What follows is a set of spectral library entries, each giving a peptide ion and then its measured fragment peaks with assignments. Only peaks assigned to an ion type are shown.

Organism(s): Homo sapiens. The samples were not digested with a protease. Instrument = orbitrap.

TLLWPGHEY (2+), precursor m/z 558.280
788.335:10 y6,602.256:51 y5,584.245:8 y5-H2O,
505.204:6 y4,448.183:21 y3,421.183:24 internal PGHE,
324.131:6 internal GHE,300.171:5 internal LW,293.113:11 y2-H2O,
292.141:24 internal PGH,272.176:6 internal LW-CO,267.109:9 internal HE,
227.175:6 internal LL,215.139:51 b2,199.180:24 internal LL-CO,
197.129:3 b2-H2O,195.088:8 internal GH,187.144:100 a2,
182.081:12 y1,159.092:23 imm W,136.076:33 imm Y,
110.071:29 imm H
Reliability: 99%

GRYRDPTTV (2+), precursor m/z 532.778
1064.547:75 precursor,947.470:4 b8,930.442:3 b8-NH3,
919.473:6 a8,851.429:8 y7,829.395:15 b7-NH3,
728.348:4 b6-NH3,648.319:100 b5,631.294:58 b5-NH3,
435.198:4 internal YRD,423.716:2 b7^2,417.235:3 y4,
267.151:6 b4^2,219.134:12 y2,214.130:4 b2,
201.123:6 y2-H2O,197.103:10 b2-NH3,136.076:6 imm Y,
118.086:6 y1
Reliability: 99%

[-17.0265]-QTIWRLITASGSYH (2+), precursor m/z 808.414
1615.818:19 precursor,1460.756:13 b13,1432.758:100 a13,
1297.691:25 b12,1279.680:11 b12-H2O,1269.696:40 a12,
1210.657:11 b11,1182.665:7 a11,1153.638:6 b10,
1125.641:5 a10,1066.605:8 b9,1038.611:7 a9,
995.572:9 b8,977.561:4 b8-H2O,967.570:4 a8,
894.520:8 b7,866.524:7 a7,781.436:5 b6,
764.409:7 b6-NH3,753.442:2 a6,722.311:4 y7,
668.352:8 b5,651.324:6 b5-NH3,550.226:4 y5,
512.251:5 b4,463.193:2 y4,406.172:3 y3,
319.140:12 y2,301.130:5 y2-H2O,159.092:15 imm W,
159.076:2 internal AS,156.077:96 y1,136.076:42 imm Y,
110.071:69 imm H
Reliability: 99%

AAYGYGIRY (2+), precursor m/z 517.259
891.435:18 y7,728.372:72 y6,671.350:11 y5,
508.288:17 y4,338.183:5 y2,321.156:6 y2-NH3,
278.114:6 internal GYG,182.081:6 y1,143.081:9 b2,
136.076:100 imm Y,115.087:14 a2
Reliability: 99%

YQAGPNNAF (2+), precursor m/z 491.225
728.305:5 b7-NH3,631.281:6 b6,614.256:6 b6-NH3,
613.276:5 b6-H2O,420.187:11 b4,403.161:10 b4-NH3,
383.168:5 internal GPNN,363.166:9 b3,340.161:8 internal AGPN,
326.146:12 internal PNN,292.129:24 b2,275.103:5 b2-NH3,
269.125:12 internal GPN,237.124:5 y2,166.086:45 y1,
136.076:92 imm Y,120.081:100 imm F
Reliability: 99%